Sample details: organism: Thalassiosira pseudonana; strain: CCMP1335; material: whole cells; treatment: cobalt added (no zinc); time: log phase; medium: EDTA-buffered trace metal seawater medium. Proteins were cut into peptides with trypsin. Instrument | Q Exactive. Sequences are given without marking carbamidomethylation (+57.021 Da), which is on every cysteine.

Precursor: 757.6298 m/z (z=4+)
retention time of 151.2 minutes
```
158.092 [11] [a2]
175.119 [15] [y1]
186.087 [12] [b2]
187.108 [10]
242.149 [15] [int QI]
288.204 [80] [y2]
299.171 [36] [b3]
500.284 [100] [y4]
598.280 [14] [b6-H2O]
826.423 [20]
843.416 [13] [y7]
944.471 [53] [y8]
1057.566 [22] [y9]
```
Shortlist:
#1 NALSETMSSYGYQILQALITDIDPDIR (very likely)
Monoisotopic mass: 3026.4907 Da
Precursor error: -0.2 ppm
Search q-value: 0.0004
Order not shown by the fragments: N1-A2, S4-L18, D21-D23, P24-D25